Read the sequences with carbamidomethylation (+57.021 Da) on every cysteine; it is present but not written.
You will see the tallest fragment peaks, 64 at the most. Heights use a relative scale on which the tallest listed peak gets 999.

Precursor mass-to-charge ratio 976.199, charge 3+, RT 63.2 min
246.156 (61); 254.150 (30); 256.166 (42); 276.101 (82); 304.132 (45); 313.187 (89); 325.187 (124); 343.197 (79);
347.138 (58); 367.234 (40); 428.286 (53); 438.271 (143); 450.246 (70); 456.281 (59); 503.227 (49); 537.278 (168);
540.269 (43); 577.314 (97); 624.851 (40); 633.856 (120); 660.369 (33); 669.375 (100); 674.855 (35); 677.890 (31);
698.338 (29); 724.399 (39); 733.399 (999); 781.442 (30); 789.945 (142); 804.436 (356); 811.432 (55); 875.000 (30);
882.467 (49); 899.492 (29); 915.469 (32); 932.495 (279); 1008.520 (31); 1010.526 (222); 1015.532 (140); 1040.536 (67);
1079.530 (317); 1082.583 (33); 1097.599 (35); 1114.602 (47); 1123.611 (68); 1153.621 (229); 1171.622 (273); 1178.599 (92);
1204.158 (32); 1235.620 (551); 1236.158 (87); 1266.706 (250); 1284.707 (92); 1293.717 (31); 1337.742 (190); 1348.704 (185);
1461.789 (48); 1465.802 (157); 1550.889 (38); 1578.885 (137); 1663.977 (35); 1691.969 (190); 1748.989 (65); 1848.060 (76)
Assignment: ALASIPSRDELIAQLLGVM[+15.9949]QAPVSGFAR - 0.65; or ALASIPSRDELLAQLLGVM[+15.9949]QAPVSGFAR - 0.35
Precursor neutral mass: 2925.575 Da
Peak labels (first sequence): y2 +AR = 246.156 | y4 +GF = 450.246 | y5 +S = 537.278 | y7 +PV = 733.399 | y8 +A = 804.436 | y9 +Q = 932.495 | y10 +M[+15.9949] = 1079.530 | y10²⁺ = 540.269 | y11 +V = 1178.599 | y12 +G = 1235.620 | y13 +L = 1348.704 | y13²⁺ = 674.855 | y14 +L = 1461.789 | y23²⁺ = 1236.158 | b3 +ALA = 256.166 | b4 +S = 343.197 | b5 +I = 456.281 | b10 = 1040.536 | b11 +L = 1153.621 | b11²⁺ = 577.314 | b12 +I = 1266.706 | b12²⁺ = 633.856 | b13 +A = 1337.742 | b13²⁺ = 669.375 | b14 +Q = 1465.802 | b15 +L = 1578.885 | b15²⁺ = 789.945 | b16 +L = 1691.969 | b17 +G = 1748.989 | b17²⁺ = 875.000 | b18 +V = 1848.060 | b21²⁺ +M[+15.9949]QA = 1097.599 | y9-NH3 = 915.469 | y10-CH4SO = 1015.532 | y11-CH4SO = 1114.602 | y12-CH4SO = 1171.622 | y13-CH4SO = 1284.707 | y23-CH4SO²⁺ = 1204.158 | b4-H2O = 325.187 | b5-H2O = 438.271 | b12-H2O²⁺ = 624.851 | b13-H2O²⁺ = 660.369 | b14-H2O²⁺ = 724.399 | a5 = 428.286 | a15 = 1550.889 | a16 = 1663.977 | internal M[+15.9949]Q = 276.101 | internal GVM[+15.9949] = 304.132 | internal IAQ = 313.187 | internal M[+15.9949]QA = 347.138

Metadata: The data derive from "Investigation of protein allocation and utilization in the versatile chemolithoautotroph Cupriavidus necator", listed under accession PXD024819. Sample source (organism): Cupriavidus necator H16. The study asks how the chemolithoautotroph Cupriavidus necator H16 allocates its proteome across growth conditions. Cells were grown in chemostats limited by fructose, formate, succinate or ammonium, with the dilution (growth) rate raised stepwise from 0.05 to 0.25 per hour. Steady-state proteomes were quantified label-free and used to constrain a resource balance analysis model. Experimental condition: strain: H16 (DSM 428); genome: GCA_000009285.2; material: whole cells; setting: chemostat steady state; medium: minimal medium, ammonium limitation (fructose carbon source); dilution rate: 0.25 per hour. The protease used was trypsin. Instrument = Q Exactive HF; fragmentation = HCD.